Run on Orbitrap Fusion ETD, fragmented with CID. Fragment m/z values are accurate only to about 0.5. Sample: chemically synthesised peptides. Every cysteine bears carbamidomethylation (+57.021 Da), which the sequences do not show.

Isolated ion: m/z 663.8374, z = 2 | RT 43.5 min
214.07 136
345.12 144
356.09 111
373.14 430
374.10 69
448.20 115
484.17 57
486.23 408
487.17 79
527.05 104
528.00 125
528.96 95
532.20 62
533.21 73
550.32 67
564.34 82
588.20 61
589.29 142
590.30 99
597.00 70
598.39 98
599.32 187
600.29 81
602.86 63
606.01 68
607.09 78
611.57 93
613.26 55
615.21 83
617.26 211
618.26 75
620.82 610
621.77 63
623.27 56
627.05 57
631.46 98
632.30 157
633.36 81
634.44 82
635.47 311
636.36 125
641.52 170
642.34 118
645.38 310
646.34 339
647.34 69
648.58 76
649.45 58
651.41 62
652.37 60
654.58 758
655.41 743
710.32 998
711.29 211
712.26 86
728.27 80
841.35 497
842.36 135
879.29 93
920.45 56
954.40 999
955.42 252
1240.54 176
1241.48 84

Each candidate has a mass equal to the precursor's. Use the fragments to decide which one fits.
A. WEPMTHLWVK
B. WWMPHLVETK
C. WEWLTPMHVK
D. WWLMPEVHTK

D; WWLMPEVHTK. For the b and y ions, the match counts are 3 for A, 4 for B, 4 for C and 10 for D.

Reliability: 99%
Ion assignments:
ion	m/z
y4	484.17
y5	613.26
y6	710.32
y7	841.35
y8	954.40
b2	373.14
b3	486.23
b4	617.26
b4-H2O	599.32
a2	345.12
a4	589.29
b2-NH3 or y6++	356.09
parent-H2O++	654.58
b2 isotope	374.10
b3 isotope	487.17
b4-H2O isotope	600.29
b4 isotope	618.26
y6 isotope	711.29
y7 isotope	842.36
y8 isotope	955.42